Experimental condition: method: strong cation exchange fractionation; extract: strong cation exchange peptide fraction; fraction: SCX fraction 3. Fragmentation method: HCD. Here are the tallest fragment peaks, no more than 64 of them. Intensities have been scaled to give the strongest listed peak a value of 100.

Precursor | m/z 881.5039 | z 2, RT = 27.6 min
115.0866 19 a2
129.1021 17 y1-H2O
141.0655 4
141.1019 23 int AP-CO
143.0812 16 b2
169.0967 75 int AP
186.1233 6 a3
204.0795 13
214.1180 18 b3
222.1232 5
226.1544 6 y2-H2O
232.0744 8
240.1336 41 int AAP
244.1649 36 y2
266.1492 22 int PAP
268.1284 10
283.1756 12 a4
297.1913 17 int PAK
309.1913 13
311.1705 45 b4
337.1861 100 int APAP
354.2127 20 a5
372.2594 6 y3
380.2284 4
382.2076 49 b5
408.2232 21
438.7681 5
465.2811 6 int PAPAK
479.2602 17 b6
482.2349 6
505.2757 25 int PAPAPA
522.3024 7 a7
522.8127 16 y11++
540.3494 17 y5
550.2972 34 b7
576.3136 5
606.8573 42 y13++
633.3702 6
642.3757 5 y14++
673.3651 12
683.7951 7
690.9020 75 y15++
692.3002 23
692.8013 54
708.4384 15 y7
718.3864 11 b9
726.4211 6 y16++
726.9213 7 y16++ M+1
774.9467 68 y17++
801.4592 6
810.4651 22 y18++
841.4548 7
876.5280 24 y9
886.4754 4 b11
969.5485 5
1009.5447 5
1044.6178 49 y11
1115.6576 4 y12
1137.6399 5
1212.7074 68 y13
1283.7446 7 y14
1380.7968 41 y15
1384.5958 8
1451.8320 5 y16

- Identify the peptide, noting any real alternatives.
  AAAPAPAPAPAPAPAPAKPK
Certainty: 99%